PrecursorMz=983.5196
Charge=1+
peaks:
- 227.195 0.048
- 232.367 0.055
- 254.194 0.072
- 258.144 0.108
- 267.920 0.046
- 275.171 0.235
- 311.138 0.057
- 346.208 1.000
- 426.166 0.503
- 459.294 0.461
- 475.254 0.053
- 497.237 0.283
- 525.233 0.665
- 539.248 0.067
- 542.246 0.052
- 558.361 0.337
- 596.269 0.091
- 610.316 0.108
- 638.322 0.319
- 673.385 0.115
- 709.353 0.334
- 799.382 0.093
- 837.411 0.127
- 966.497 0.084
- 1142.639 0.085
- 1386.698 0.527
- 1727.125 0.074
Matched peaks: 275.171: y2 +QK | 346.208: y3 +A | 459.294: y4 +I | 558.361: y5 +V | 673.385: y6 +D | 311.138: b2 +YF | 426.166: b3 +D | 525.233: b4 +V | 638.322: b5 +I | 709.353: b6 +A | 837.411: b7 +Q | 497.237: a4 | 966.497: p-NH3 | 475.254: int FDVI
Hits:
  YFDVIAQK [confident, 99%]
Mods: none
Elemental formula: C47H70N10O13
Calculated mass: 982.5124 Da
Explained intensity: 76%
Bonds covered: 6 of 7
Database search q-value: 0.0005
Protein match: Uncharacterized protein (NEMVEDRAFT_v1g248130, A7SYQ0)
Protein positions: 66-73
Organism: Nematostella vectensis
Measured neutral mass: 982.512 Da

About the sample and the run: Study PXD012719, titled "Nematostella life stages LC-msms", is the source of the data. The sample was taken from Nematostella vectensis. The digesting enzyme was trypsin. Instrument | Q Exactive. These are deconvoluted peaks, so an ion of higher charge, the precursor included, can appear at its 1+ m/z.